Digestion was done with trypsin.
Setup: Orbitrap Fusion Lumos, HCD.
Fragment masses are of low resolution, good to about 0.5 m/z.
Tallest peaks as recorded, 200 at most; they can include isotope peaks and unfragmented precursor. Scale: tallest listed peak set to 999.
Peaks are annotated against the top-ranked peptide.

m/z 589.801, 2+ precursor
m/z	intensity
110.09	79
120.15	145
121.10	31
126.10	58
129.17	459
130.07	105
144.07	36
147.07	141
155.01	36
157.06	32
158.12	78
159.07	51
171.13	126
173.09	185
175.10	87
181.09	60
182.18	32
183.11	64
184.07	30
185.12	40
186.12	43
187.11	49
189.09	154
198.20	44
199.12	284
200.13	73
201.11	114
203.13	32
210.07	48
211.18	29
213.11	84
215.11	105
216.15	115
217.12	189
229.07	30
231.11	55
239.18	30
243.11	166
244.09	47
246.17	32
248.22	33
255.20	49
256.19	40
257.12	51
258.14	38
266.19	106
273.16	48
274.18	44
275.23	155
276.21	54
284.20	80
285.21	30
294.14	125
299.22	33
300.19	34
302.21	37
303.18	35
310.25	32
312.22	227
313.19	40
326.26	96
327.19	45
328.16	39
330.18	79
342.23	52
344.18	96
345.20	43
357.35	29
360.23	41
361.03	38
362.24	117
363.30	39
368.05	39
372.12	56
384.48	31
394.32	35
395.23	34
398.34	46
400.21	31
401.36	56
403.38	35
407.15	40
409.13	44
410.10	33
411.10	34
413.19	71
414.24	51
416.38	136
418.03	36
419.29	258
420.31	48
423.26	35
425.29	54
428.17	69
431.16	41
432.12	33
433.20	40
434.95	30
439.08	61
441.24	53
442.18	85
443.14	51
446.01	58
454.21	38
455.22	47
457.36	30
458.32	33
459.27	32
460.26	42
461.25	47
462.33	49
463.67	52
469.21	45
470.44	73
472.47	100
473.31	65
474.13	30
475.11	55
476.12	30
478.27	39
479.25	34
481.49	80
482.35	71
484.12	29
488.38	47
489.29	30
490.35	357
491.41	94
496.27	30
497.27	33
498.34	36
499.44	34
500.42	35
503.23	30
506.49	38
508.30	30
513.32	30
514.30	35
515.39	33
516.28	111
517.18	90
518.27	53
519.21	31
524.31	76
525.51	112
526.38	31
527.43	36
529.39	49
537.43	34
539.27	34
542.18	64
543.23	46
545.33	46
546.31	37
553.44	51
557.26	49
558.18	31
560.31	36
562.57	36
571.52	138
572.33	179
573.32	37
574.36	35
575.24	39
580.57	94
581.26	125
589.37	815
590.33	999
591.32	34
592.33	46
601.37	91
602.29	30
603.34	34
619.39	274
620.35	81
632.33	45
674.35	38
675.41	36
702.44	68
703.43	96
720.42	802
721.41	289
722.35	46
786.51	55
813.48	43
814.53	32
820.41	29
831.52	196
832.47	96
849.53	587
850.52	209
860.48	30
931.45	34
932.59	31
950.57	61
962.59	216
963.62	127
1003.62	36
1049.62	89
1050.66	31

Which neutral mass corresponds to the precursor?
M = (m/z − 1.00728) × 2 = 1177.587 Da.

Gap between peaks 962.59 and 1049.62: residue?
The difference is 87.03, which corresponds to serine (S), residue mass 87.03.

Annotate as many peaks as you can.
* 147.07 = y1 +K
* 275.23 = y2 +K
* 362.24 = y3 +S
* 419.29 = y4 +G
* 490.35 = y5 +A
* 619.39 = y6 +E
* 720.42 = y7 +T
* 849.53 = y8 +E
* 962.59 = y9 +L
* 1049.62 = y10 +S
* 525.51 = y10++
* 217.12 = b2 +ES
* 330.18 = b3 +L
* 560.31 = b5 +ET
* 129.17 = y1-H2O
* 601.37 = y6-H2O
* 702.44 = y7-H2O
* 703.43 = y7-NH3
* 199.12 = b2-H2O
* 312.22 = b3-H2O
* 441.24 = b4-H2O
* 189.09 = a2
* 302.21 = a3
* 363.30 = y3 13C
* 420.31 = y4 13C
* 491.41 = y5 13C
* 620.35 = y6 13C
* 721.41 = y7 13C
* 850.52 = y8 13C
* 963.62 = y9 13C
* 1050.66 = y10 13C

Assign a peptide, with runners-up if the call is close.
#1 ESLETEAGSKK, very high

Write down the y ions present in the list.
y1, y2, y3, y4, y5, y6, y7, y8, y9 and y10.

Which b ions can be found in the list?
b2, b3 and b5.

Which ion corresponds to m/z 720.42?
mz=720.42; ion=y7; description=the last 7 residues (TEAGSKK), charge 1+

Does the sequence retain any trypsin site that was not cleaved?
Cleavage was missed after K10, for a total of 1.